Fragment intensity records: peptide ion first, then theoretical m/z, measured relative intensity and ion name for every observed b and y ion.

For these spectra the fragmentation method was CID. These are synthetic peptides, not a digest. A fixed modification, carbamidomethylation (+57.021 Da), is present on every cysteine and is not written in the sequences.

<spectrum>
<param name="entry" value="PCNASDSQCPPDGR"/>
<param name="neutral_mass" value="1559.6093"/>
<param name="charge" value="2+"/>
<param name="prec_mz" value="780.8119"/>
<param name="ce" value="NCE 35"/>
<masses>232.140 258.091 347.167 372.134 415.185 443.171 444.220 530.203 541.273 645.230 701.304 732.262 829.362 860.320 916.394 1020.351 1031.421 1117.404 1118.453 1189.490 1303.533 1329.483 1463.564</masses>
<heights>11 7 4 6 2 9 7 3 100 31 32 5 8 7 49 31 14 2 27 11 19 29 1</heights>
<annotation>"y2" "b2" "y3" "b3" "y7^2+" "b4" "y4" "b5" "y5" "b6" "y6" "b7" "y7" "b8" "y8" "b9" "y9" "b10" "y10" "y11" "y12" "b12" "y13"</annotation>
</spectrum>

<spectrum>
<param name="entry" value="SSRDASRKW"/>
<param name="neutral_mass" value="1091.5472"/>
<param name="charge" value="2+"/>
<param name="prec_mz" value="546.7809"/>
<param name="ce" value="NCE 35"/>
<masses>175.071 205.097 331.172 333.192 380.688 381.698 444.736 446.199 459.749 489.293 503.265 517.237 576.325 604.269 647.362 760.370 762.389 888.465</masses>
<heights>2 1 4 4 11 2 100 16 1 2 5 6 3 1 18 4 7 1</heights>
<annotation>"b2" "y1" "b3" "y2" "b7^2+" "y6^2+" "b8^2+" "b4" "y7^2+" "y3" "y8^2+" "b5" "y4" "b6" "y5" "b7" "y6" "b8"</annotation>
</spectrum>

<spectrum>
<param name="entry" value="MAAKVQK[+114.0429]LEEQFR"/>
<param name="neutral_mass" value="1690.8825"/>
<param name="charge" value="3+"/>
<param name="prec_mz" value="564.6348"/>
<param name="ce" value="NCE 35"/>
<masses>175.119 201.612 203.085 274.122 322.187 354.669 402.217 411.211 436.245 450.246 492.787 501.285 532.280 557.308 579.289 596.309 621.829 629.344 645.844 685.858 708.331 709.891 745.410 759.393 780.928 821.415 871.482 1063.553</masses>
<heights>10 1 9 6 6 1 4 2 9 12 19 8 18 7 31 2 7 16 15 5 51 30 100 5 95 15 2 1</heights>
<annotation>"y1" "b4^2+" "b2" "b3" "y2" "y5^2+" "b4" "y6^2+" "b7^2+" "y3" "b8^2+" "b5" "y7^2+" "b9^2+" "y4" "y8^2+" "b10^2+" "b6" "y9^2+" "b11^2+" "y5" "y10^2+" "y11^2+" "b12^2+" "y12^2+" "y6" "b7" "y7"</annotation>
</spectrum>

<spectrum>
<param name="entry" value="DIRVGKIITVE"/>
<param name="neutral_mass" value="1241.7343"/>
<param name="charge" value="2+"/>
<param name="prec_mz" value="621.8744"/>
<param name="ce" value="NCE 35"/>
<masses>247.129 348.177 385.219 391.748 448.290 461.261 484.288 498.814 507.819 541.309 548.348 564.361 574.345 669.404 702.440 759.461 782.488 858.529 895.572 996.620</masses>
<heights>3 2 6 2 4 3 6 4 4 5 14 100 2 6 1 2 9 2 20 3</heights>
<annotation>"y2" "y3" "b3" "b7^2+" "b8^2+" "y4" "b4" "b9^2+" "y9^2+" "b5" "b10^2+" "y10^2+" "y5" "b6" "y6" "y7" "b7" "y8" "b8" "b9"</annotation>
</spectrum>

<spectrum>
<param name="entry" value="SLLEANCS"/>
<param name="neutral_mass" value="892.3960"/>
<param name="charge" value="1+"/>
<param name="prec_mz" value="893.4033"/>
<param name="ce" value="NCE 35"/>
<masses>266.081 314.207 380.123 443.250 451.161 514.287 580.203 628.330 693.287 788.361 806.371</masses>
<heights>4 7 12 6 16 15 20 35 35 100 2</heights>
<annotation>"y2" "b3" "y3" "b4" "y4" "b5" "y5" "b6" "y6" "b7" "y7"</annotation>
</spectrum>

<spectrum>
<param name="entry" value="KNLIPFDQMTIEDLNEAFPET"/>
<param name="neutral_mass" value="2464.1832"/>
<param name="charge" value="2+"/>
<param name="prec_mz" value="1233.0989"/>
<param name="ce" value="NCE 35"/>
<masses>346.161 356.229 469.313 493.229 564.266 566.366 693.309 713.434 715.871 773.385 807.352 828.461 829.927 886.948 920.436 951.469 956.520 986.988 1035.463 1060.522 1087.560 1109.048 1164.505 1173.570 1188.608 1277.590 1301.692 1378.637 1430.735 1509.678 1545.762 1637.736 1658.846 1752.763 1772.889 1901.931 1972.969 1996.884</masses>
<heights>18 4 78 47 5 4 5 9 2 1 8 34 16 13 10 2 13 8 12 83 40 5 53 41 30 8 100 6 37 4 18 12 23 3 13 23 50 88</heights>
<annotation>"y3" "b3" "b4" "y4" "y5" "b5" "y6" "b6" "b12^2+" "b13^2+" "y7" "b7" "b14^2+" "b15^2+" "y8" "b16^2+" "b8" "b17^2+" "y9" "b18^2+" "b9" "b19^2+" "y10" "b20^2+" "b10" "y11" "b11" "y12" "b12" "y13" "b13" "y14" "b14" "y15" "b15" "b16" "b17" "y17"</annotation>
</spectrum>

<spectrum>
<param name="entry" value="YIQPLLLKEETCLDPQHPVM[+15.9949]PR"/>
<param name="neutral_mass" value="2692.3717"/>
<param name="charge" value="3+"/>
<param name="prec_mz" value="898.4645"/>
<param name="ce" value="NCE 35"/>
<masses>272.172 277.155 376.697 405.213 419.207 485.310 489.253 502.266 518.276 546.766 549.832 603.308 614.353 615.328 664.877 683.324 728.434 733.848 744.892 752.387 798.369 801.434 841.518 858.948 862.890 880.446 907.474 926.938 969.613 971.503 977.499 983.480 1040.022 1088.559 1092.526 1096.564 1098.656 1138.093 1145.090 1205.609 1209.119 1211.611 1227.698 1265.661 1328.746 1365.640 1601.861 1716.888 1941.999</masses>
<heights>3 3 6 4 4 3 37 2 2 3 3 2 3 34 6 4 14 13 4 16 11 20 12 13 23 75 1 15 8 2 28 19 14 2 9 5 3 9 100 8 20 10 4 2 2 3 2 24 3</heights>
<annotation>"y2" "b2" "y6^2+" "b3" "y3" "b8^2+" "y8^2+" "b4" "y4" "y9^2+" "b9^2+" "y10^2+" "b10^2+" "y5" "b11^2+" "y11^2+" "b6" "y12^2+" "b12^2+" "y6" "y13^2+" "b13^2+" "b7" "b14^2+" "y14^2+" "y7" "b15^2+" "y15^2+" "b8" "b16^2+" "y8" "y16^2+" "y17^2+" "b18^2+" "y9" "y18^2+" "b9" "b19^2+" "y19^2+" "y10" "y20^2+" "b20^2+" "b10" "y21^2+" "b11" "y11" "b13" "b14" "b16"</annotation>
</spectrum>

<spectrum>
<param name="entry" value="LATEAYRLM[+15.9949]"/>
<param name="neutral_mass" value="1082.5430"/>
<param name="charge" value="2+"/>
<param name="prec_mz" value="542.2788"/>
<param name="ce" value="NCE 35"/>
<masses>166.053 185.128 279.137 286.176 415.219 435.238 450.218 486.256 598.302 649.319 669.339 798.381 805.420 899.429 918.504 970.466</masses>
<heights>4 9 18 7 9 31 100 24 64 13 60 22 27 38 18 4</heights>
<annotation>"y1" "b2" "y2" "b3" "b4" "y3" "y7^2+" "b5" "y4" "b6" "y5" "y6" "b7" "y7" "b8" "y8"</annotation>
</spectrum>

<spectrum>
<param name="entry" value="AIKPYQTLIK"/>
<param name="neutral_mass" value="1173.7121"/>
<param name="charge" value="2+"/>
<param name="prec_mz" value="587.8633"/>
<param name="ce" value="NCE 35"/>
<masses>313.223 474.329 495.803 765.451 862.503 915.530 990.598 1028.614</masses>
<heights>1 1 55 2 100 3 7 5</heights>
<annotation>"b3" "y4" "y8^2+" "y6" "y7" "b8" "y8" "b9"</annotation>
</spectrum>

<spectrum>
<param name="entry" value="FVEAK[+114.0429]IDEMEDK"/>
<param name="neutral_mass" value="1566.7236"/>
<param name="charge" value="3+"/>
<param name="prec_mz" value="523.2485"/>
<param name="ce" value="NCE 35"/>
<masses>247.144 262.140 345.184 376.187 383.650 391.182 401.727 440.192 447.224 459.240 561.261 589.282 596.779 651.265 653.803 661.301 689.362 710.835 711.316 766.292 802.446 879.376</masses>
<heights>22 7 3 5 4 3 4 5 3 8 10 2 19 8 6 100 5 8 8 16 4 5</heights>
<annotation>"b2" "y2" "b5^2+" "b3" "y6^2+" "y3" "b6^2+" "y7^2+" "b4" "b7^2+" "y8^2+" "b9^2+" "y9^2+" "y5" "b10^2+" "y10^2+" "b5" "y11^2+" "b11^2+" "y6" "b6" "y7"</annotation>
</spectrum>